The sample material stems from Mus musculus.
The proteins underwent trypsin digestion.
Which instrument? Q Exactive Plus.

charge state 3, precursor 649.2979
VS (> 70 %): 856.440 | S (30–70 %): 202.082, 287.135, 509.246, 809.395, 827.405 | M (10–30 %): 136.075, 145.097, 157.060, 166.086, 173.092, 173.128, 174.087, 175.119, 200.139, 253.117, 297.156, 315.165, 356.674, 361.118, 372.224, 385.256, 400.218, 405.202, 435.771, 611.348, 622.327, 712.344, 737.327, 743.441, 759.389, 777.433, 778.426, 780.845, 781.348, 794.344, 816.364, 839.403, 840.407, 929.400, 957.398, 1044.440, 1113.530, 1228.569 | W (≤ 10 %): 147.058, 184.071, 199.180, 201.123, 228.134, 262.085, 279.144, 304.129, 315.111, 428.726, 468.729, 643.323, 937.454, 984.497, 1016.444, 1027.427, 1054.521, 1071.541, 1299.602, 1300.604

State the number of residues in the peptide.
Residue count: 17.

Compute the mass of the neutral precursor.
With 1.00728 as the proton mass, (m/z − 1.00728) × 3 = 1944.872 Da.

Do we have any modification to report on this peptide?
Yes, the peptide carries propionamide on C6.

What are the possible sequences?
NSIASC(pam)ADEQPHIGNYR [very likely, 90%]

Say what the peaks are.
* 175.119 = y1
* 509.246 = y4
* 622.327 = y5
* 759.389 = y6
* 856.440 = y7
* 428.726 = y7++
* 984.497 = y8
* 1113.530 = y9
* 1228.569 = y10
* 1299.602 = y11
* 737.327 = y12++
* 780.845 = y13++
* 816.364 = y14++
* 202.082 = b2
* 315.165 = b3
* 184.071 = b2-H2O
* 297.156 = b3-H2O
* 174.087 = a2
* 361.118 = internal C(pam)AD
* 136.075 = imm(Y)
* 781.348 = y13++ isotope
* 1300.604 = y11 isotope

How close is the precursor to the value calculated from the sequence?
Expected m/z 649.2989; deviation -1.5 ppm.

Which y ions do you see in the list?
y1, y4, y5, y6, y7, y8, y9, y10, y11, y12, y13 and y14.

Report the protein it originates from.
MAP/microtubule affinity-regulating kinase 3 (Mark3, Q03141), residues 41 to 57; number of other genes with the same peptide: 1.